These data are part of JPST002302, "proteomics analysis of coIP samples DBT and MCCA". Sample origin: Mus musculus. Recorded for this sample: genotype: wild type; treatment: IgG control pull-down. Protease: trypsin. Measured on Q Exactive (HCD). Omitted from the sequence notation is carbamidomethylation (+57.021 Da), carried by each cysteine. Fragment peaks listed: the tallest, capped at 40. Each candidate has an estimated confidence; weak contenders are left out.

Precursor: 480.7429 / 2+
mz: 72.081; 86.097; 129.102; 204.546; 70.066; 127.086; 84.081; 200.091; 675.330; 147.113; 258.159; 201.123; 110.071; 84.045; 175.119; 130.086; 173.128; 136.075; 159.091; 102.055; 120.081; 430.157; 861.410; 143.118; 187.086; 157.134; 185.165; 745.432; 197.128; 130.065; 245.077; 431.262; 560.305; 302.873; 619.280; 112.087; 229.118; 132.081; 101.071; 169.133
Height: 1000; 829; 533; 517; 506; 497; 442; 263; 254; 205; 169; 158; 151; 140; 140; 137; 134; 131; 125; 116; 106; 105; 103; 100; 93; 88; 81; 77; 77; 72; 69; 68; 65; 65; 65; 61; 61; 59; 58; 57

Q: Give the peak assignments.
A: 147.113 -> y1, 431.262 -> y4, 560.305 -> y5, 675.330 -> y6, 861.410 -> y7, 129.102 -> y1-H2O, 130.086 -> y1-NH3, 258.159 -> a2, 430.157 -> int(DEAN), 72.081 -> imm(V), 84.045 -> imm(E-H2O), 84.081 -> imm(K-NH3), 102.055 -> imm(E), 159.091 -> imm(W)

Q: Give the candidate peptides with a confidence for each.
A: VWDEANVK (firm, 99%)

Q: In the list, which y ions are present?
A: y1, y4, y5, y6 and y7.

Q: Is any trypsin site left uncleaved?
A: Missed cleavages: none.